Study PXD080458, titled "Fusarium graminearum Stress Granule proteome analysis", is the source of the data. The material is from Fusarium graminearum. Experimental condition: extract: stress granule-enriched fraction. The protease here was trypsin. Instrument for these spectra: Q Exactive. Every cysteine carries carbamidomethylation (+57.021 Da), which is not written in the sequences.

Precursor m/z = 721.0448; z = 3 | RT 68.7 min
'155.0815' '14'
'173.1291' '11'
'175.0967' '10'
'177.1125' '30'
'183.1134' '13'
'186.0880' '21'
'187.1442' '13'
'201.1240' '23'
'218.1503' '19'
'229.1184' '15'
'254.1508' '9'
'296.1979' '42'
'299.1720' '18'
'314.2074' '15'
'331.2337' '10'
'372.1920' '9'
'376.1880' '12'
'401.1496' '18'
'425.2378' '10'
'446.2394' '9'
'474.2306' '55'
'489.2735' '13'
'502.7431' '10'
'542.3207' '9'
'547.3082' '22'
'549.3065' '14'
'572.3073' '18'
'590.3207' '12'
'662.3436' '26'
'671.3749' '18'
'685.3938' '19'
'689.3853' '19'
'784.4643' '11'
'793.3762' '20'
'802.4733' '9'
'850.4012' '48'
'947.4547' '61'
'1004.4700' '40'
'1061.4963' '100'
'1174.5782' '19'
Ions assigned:
| m/z | ion |
|---|---|
| 155.0815 | internal GP |
| 173.1291 | a2 |
| 183.1134 | b2-H2O |
| 186.0880 | internal GQ |
| 201.1240 | b2 |
| 218.1503 | y2 |
| 229.1184 | internal VE |
| 296.1979 | b3-H2O |
| 299.1720 | internal LGQ |
| 314.2074 | b3 |
| 331.2337 | y3 |
| 376.1880 | internal VEF |
| 401.1496 | internal PGMD |
| 446.2394 | internal FLGQ |
| 474.2306 | y9++ |
| 489.2735 | internal IVEF |
| 502.7431 | y10++ |
| 542.3207 | b5 |
| 547.3082 | y5 |
| 662.3436 | y6 |
| 671.3749 | b6-H2O |
| 689.3853 | b6 |
| 784.4643 | b7-H2O |
| 793.3762 | y7 |
| 802.4733 | b7 |
| 850.4012 | y8 |
| 947.4547 | y9 |
| 1004.4700 | y10 |
| 1061.4963 | y11 |
| 1174.5782 | y12 |
Assignment: VTIVEFLGQIGGPGMDSEIAK (almost certain)
Mods: none; Theoretical neutral mass: 2160.1137 Da; Error: -0.5 ppm; Backbone bonds with an ion: 15 of 20; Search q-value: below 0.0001; Stretches of unproven order: V1-T2, V4-E5, G8-Q9, S17-E18, A20-K21